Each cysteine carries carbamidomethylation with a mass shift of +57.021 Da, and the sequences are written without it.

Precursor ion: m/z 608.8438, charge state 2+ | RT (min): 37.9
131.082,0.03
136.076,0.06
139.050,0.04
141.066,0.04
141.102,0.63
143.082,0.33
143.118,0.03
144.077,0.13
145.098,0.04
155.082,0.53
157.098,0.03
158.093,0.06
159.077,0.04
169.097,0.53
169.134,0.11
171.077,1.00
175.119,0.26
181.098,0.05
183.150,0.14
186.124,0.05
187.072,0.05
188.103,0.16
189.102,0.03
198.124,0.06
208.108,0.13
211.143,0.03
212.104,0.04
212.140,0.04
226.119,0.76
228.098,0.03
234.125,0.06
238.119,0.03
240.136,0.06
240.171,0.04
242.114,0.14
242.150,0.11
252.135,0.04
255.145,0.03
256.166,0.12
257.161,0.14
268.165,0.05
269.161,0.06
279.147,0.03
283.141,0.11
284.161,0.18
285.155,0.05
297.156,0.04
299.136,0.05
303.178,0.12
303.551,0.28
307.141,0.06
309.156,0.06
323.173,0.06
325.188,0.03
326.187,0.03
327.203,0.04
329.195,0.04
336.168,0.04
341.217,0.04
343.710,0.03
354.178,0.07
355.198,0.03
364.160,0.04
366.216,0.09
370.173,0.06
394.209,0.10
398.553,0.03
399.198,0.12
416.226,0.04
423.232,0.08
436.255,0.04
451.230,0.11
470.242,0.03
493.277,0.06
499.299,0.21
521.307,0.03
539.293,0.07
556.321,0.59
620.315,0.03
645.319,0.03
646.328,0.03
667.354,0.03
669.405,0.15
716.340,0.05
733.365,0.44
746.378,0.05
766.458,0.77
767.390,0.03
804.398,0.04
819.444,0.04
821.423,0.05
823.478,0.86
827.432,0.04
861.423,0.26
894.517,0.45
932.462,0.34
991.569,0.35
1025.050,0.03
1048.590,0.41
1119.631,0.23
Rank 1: PAGPAGPIGPVGAR
Est. probability: 0.99
Modified residues: none
Precursor error: +0.5 ppm
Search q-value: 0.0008
Protein match: Collagen type I alpha 1 chain (COL1A1, A0A9L0RB71)
Protein positions: 1062-1075
Species: Equus caballus
Measured neutral mass: 1215.673 Da
Cleavage: one end was not made by the enzyme
Fragment assignments: 141.10: a2 | 155.08: int. GP | 157.10: int. VG | 158.09: y1-NH3 | 169.10: b2 | 175.12: y1 | 183.15: int. PI-CO | 198.12: a3 | 208.11: b3-H2O | 211.14: int. PI | 226.12: b3 | 268.17: int. GPI | 283.14: int. GPAG | 297.16: int. AGPA | 303.18: y3 | 323.17: b4 | 325.19: int. GPIG | 366.22: a5 | 394.21: b5 | 436.26: int. PAGPI | 451.23: b6 | 493.28: int. PAGPIG | 499.30: y5 | 521.31: int. PIGPVG | 539.29: y6-NH3 | 556.32: y6 | 669.41: y7 | 766.46: y8 | 823.48: y9 | 894.52: y10 | 991.57: y11 | 1048.59: y12 | 1119.63: y13

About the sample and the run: Derived from Equus caballus. Recorded for this sample: material: dentin. For digestion, trypsin was used. Recorded on Q Exactive HF.